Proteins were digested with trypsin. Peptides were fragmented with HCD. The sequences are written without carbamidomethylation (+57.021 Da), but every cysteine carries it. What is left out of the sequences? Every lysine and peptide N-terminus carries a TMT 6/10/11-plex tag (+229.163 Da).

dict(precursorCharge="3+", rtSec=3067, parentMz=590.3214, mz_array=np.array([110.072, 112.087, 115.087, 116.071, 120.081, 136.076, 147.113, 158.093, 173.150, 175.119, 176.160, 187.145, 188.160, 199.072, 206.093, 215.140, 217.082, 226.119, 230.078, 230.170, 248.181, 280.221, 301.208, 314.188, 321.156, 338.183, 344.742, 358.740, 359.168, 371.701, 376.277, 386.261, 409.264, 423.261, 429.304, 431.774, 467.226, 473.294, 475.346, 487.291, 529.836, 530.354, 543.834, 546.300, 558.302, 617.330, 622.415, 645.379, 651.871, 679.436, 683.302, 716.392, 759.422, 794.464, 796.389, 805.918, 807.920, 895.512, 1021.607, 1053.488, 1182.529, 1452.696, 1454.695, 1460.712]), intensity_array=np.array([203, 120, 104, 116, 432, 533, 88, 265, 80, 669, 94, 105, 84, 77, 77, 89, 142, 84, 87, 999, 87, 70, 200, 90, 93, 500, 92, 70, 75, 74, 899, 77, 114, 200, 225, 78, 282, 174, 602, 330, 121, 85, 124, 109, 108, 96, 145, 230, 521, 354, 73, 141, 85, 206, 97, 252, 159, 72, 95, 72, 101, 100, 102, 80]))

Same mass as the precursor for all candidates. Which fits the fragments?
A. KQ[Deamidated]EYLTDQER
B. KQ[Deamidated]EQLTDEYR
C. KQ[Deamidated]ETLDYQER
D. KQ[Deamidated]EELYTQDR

B, KQ[Deamidated]EQLTDEYR.

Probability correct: 99%
Assignments: immonium R-17 (112.087) | immonium Y (136.076) | y1-17 (158.093) | y1 (175.119) | tag ion (230.170) | y2-17 (321.156) | y2 (338.183) | b2^2+ (358.740) | b3^2+ (423.261) | y3 (467.226) | b4^2+ (487.291) | b5^2+ (543.834) | b7^2+ (651.871) | y5 (683.302) | b8^2+ (716.392) | y6 (796.389) | y8 (1053.488) | y9 (1182.529)